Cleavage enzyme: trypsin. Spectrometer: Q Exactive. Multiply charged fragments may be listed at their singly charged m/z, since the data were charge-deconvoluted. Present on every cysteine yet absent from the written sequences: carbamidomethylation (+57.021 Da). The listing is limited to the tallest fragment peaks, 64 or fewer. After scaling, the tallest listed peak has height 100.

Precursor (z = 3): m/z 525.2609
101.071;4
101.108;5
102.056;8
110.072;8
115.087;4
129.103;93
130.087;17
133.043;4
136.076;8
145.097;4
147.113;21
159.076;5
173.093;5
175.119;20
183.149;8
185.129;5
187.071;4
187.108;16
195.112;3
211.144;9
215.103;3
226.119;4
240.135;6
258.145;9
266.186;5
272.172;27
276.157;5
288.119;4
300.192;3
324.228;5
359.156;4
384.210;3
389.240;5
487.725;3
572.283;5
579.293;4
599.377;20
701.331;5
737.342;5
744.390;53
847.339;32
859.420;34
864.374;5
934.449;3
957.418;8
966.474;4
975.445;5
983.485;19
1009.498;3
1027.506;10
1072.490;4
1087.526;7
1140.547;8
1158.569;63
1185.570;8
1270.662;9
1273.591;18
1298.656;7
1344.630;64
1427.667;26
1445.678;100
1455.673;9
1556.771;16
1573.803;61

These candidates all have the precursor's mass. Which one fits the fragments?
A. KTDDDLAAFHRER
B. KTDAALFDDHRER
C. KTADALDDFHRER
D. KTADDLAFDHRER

C: KTADALDDFHRER. Counting the matched b and y ions gives 6 for A, 7 for B, 9 for C and 6 for D.

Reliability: near certain
Peak annotations:
101.108: a1
102.056: E immonium
110.072: H immonium
145.097: TA-CO internal
159.076: AD-CO internal
173.093: TA internal
175.119: y1
185.129: AL internal
187.071: AD internal
288.119: TAD internal
359.156: TADA internal
487.725: y7²⁺
744.390: y5
859.420: y6
957.418: y7-NH3
1087.526: y8
1140.547: y9-H2O
1158.569: y9
1273.591: y10
1344.630: y11
1427.667: y12-H2O
1445.678: y12